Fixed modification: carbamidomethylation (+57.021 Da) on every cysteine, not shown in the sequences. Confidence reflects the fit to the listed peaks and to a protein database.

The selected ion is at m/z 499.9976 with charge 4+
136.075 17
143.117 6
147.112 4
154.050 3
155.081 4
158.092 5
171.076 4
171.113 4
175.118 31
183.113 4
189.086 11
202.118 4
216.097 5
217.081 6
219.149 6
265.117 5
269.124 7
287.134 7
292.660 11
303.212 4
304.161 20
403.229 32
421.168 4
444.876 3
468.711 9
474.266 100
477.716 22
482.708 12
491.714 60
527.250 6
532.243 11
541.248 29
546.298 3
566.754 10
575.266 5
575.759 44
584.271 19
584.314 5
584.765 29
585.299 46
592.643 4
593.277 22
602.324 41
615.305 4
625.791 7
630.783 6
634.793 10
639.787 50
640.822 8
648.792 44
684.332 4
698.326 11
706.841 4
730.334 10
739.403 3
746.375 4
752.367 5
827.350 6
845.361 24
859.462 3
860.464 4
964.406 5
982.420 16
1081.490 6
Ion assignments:
143.117: int AV-CO
158.092: y1-NH3
171.113: int AV
175.118: y1
189.086: int TN[+0.9840]-CO
202.118: y3²⁺
216.097: int SQ
217.081: int TN[+0.9840]
287.134: y2-NH3
292.660: y5-H2O²⁺
304.161: y2
403.229: y3
474.266: y4
482.708: b8-H2O²⁺
491.714: b8²⁺
541.248: b9²⁺
575.759: b10-H2O²⁺
584.314: y5-H2O
584.765: b10²⁺
585.299: y5-NH3
602.324: y5
615.305: b5
639.787: b11-H2O²⁺
648.792: b11²⁺
698.326: b12²⁺
730.334: b6
827.350: b7-H2O
845.361: b7
964.406: b8-H2O
982.420: b8
1081.490: b9
Call: ELRTN[+0.9840]DDHVSQVQAVER
Probability: 0.95
Other candidates: none in contention
Mass error: +0.1 ppm
Cleavages seen: 12 of 16
Precursor neutral mass: 1995.961 Da
Order taken from the database: E1-N5

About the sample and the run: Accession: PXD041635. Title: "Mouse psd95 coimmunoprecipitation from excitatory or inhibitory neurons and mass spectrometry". Taxon: Mus musculus. Conditions of this sample: genotype: PSD95-GFP knock-in, Cre in CaMKII excitatory neurons; neuron type: excitatory; extract: GFP nanobody pull-down of PSD95 complexes. The peptides result from digestion with trypsin. Spectra were acquired by HCD fragmentation; the instrument was LTQ.